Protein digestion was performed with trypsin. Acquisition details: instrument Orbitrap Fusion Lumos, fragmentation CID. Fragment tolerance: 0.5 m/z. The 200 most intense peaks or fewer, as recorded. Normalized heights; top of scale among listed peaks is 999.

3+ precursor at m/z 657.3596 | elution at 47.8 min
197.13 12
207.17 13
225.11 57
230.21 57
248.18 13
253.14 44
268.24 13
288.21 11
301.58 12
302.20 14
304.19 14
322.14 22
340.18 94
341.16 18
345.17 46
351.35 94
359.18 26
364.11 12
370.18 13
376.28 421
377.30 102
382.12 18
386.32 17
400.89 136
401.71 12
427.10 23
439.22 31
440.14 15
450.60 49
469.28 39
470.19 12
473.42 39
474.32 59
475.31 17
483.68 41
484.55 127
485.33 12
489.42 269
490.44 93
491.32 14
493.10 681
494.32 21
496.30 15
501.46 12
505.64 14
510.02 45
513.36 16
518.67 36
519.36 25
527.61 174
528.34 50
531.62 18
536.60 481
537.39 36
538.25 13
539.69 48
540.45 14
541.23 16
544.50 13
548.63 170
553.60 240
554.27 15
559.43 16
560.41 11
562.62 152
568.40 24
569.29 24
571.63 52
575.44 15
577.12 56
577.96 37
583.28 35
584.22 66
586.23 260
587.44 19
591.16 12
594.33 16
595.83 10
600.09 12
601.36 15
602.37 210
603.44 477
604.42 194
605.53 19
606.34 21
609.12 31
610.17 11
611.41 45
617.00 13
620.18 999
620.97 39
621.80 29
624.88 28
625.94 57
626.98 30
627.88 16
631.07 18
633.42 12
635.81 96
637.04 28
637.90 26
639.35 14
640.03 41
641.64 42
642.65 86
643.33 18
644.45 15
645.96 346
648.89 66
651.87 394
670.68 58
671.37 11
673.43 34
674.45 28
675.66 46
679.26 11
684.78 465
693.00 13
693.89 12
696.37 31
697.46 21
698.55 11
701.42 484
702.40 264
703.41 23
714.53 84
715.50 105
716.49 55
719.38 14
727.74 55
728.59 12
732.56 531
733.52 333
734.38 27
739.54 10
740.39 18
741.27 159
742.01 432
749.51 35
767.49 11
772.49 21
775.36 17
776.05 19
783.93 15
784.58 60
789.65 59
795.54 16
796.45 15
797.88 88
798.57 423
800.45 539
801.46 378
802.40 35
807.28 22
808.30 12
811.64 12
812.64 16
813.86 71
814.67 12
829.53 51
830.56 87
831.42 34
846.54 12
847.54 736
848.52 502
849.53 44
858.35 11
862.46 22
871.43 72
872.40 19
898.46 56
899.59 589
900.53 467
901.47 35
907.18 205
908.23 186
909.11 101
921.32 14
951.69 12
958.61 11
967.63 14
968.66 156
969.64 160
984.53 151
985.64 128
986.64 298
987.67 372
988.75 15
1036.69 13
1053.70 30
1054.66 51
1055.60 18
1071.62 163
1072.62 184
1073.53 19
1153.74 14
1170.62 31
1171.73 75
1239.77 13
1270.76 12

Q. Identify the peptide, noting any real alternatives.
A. [TMT6plex]-DEQVVVSHDENLK[TMT6plex] (prob. 0.99)

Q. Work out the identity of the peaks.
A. 376.28 = y1, 489.42 = y2, 603.44 = y3, 732.56 = y4, 847.54 = y5, 984.53 = y6, 493.10 = y6++, 1071.62 = y7, 536.60 = y7++, 1170.62 = y8, 586.23 = y8++, 635.81 = y9++, 345.17 = b1, 474.32 = b2, 602.37 = b3, 701.42 = b4, 351.35 = b4++, 800.45 = b5, 400.89 = b5++, 899.59 = b6, 986.64 = b7, 562.62 = b8++, 620.18 = b9++, 741.27 = b11++, 797.88 = b12++, 714.53 = y4-H2O, 715.50 = y4-NH3, 829.53 = y5-H2O, 830.56 = y5-NH3, 553.60 = b8-H2O++, 684.78 = b10++ or y10++, 377.30 = y1 isotope, 475.31 = b2 isotope, 490.44 = y2 isotope, 604.42 = y3 isotope, 702.40 = b4 isotope, 716.49 = y4-NH3 isotope, 831.42 = y5-NH3 isotope, 848.52 = y5 isotope

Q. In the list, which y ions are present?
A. y1, y2, y3, y4, y5, y6, y7, y8 and y9.

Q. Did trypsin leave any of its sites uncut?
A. No, none.